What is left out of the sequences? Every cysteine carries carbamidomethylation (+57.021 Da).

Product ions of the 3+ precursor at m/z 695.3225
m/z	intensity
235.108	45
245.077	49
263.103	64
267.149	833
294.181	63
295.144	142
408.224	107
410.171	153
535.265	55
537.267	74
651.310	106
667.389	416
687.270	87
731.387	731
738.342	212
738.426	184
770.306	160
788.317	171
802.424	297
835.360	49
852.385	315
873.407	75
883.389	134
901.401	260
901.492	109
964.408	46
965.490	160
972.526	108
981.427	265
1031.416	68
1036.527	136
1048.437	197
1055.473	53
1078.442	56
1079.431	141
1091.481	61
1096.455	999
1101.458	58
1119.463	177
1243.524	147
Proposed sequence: DRDGNETLM(ox)AYAPVM(ox)VNR - 0.90
PTMs: oxidation on M9 and oxidation on M15
Precursor error: -0.3 ppm
Matched intensity: 49%
Backbone bonds with an ion: 8 of 17
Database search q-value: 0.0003
Source protein: histidine kinase (NVIE_001040, A0A060HFY7)
Location: 267-284
Neutral mass: 2082.946 Da
Annotation: {"y4": 535.265, "y6-CH4SO": 667.389, "b6": 687.270, "y6": 731.387, "y7-CH4SO": 738.426, "b7-H2O": 770.306, "b7": 788.317, "y7": 802.424, "a8": 873.407, "b8-H2O": 883.389, "b8": 901.401, "y8-CH4SO": 901.492, "y8": 965.490, "y9-CH4SO": 972.526, "b9-NH3": 1031.416, "y9": 1036.527, "b9": 1048.437, "b10-CH4SO": 1055.473, "a10": 1091.481, "b10-H2O": 1101.458, "b10": 1119.463}

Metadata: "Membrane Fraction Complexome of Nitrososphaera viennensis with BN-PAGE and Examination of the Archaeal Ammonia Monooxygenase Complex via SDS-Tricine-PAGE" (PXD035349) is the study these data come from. Sample: Nitrososphaera viennensis EN76. Sample details: strain: EN76; material: membrane fraction; medium: freshwater medium with ammonium chloride and pyruvate; setting: continuous bioreactor culture; extract: n-dodecyl-beta-D-maltoside solubilised membrane proteins, gel bands. The protease here was trypsin. The mass spectrometer used for acquisition was Q Exactive HF. Charge deconvolution was applied to those fragments whose charge was readable.